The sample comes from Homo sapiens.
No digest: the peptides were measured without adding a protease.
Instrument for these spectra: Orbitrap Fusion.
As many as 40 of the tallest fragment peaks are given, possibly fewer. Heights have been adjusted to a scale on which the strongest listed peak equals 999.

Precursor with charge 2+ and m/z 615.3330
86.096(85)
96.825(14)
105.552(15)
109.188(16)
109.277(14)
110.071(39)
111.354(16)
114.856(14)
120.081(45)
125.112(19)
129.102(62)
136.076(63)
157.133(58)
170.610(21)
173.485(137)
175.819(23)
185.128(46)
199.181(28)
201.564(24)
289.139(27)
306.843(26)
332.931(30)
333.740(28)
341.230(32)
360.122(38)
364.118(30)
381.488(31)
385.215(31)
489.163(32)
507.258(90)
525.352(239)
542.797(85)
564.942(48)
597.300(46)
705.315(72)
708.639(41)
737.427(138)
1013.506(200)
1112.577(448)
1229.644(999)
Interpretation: ALRALPDM[+15.9949]EVV
Chance of being right: 0.99
PTMs: oxidation on M8; Formula: C53H92N14O17S; Precursor mass error: +2.3 ppm; Matched intensity: 43%; Backbone bonds with an ion: 6 of 10; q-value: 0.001; Protein's organism: Homo sapiens; Observed mass: 1228.651 Da; Residues whose order the peaks leave open: A1-L2, A4-L5, P6-D7, M8-E9
Peaks accounted for: {"86.096": "imm(L/I)", "157.133": "a2", "185.128": "b2", "341.230": "b3", "360.122": "internal-PDM[+15.9949]", "489.163": "internal-PDM[+15.9949]E", "507.258": "b9^2+", "525.352": "b5", "705.315": "y6", "737.427": "b7", "1013.506": "b9", "1112.577": "b10"}